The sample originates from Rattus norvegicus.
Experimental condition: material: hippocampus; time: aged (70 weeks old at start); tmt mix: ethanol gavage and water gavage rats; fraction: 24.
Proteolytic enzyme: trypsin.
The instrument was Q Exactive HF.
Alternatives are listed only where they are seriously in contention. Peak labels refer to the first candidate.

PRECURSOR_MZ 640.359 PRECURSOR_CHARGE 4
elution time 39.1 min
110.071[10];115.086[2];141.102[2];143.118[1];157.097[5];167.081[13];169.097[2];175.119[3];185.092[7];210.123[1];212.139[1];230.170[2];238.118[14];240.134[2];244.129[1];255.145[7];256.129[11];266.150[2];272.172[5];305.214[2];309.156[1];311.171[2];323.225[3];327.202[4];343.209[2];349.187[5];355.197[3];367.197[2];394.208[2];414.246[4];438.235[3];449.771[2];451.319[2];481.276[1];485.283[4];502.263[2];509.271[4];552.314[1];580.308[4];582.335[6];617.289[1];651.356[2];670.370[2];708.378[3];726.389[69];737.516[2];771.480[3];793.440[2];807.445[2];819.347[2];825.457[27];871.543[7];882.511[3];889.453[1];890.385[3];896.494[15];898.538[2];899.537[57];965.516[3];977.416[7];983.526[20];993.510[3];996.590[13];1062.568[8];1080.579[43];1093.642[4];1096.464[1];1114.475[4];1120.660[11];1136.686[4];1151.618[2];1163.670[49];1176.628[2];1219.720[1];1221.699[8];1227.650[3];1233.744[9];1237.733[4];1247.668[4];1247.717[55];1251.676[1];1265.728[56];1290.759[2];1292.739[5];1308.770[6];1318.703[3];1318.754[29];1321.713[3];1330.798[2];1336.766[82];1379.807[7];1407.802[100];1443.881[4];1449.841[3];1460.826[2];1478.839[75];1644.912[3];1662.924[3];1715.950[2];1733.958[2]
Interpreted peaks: y1 = 175.119; y2 = 272.172; y3 = 343.209; y4 = 414.246; y5 = 485.283; y6 = 582.335; y8 = 726.389; y9 = 825.457; y10 = 896.494; y11 = 983.526; y12 = 1080.579; y13 = 1151.618; y22++ = 965.516; b5 = 771.480; b6 = 899.537; b7 = 996.590; b8 = 1093.642; b10 = 1265.728; b11 = 1336.766; b12 = 1407.802; b13 = 1478.839; b15 = 1662.924; b16 = 1733.958; y2-NH3 = 255.145; y7-H2O = 651.356; y8-H2O = 708.378; y9-H2O = 807.445; y12-H2O = 1062.568; b6-NH3 = 882.511; b10-H2O = 1247.717; b11-H2O = 1318.754; b13-H2O = 1460.826; b15-H2O = 1644.912; b16-H2O = 1715.950; a6 = 871.543; a10 = 1237.733; a11 = 1308.770; a12 = 1379.807; internal-AP-CO = 141.102; internal-VG = 157.097; internal-PS-H2O = 167.081; internal-AP = 169.097; internal-PS = 185.092; internal-APS-H2O = 238.118; internal-APA = 240.134; internal-ATA = 244.129; internal-APS = 256.129; internal-PPA = 266.150; internal-APAA = 311.171; internal-PSAV = 355.197; internal-PPAT = 367.197; internal-AQPP = 394.208; internal-PPATA = 438.235; internal-PPATAA = 509.271; whole tag = 305.214
First choice: (tmtpro)-RAPAAQPPATAAAPSAVGSPAAAPR 99%
Modified residues: a TMTpro tag on the N-terminus
Molecular formula: C105[13C]7H185N33[15N]2O33
Calculated monoisotopic mass: 2557.4050 Da
Precursor neutral mass: 2557.407 Da
Likely interfering peptide: (tmtpro)-K(tmtpro)PGGGDLPLHSASDDETPR, charge 4, m/z 640.09; its peaks: y4 = 502.263; y5 = 617.289; y7 = 819.347; y8 = 890.385; y9 = 977.416; y10 = 1114.475; b6 = 1120.660; b7 = 1233.744; b8 = 1330.798; b9 = 1443.881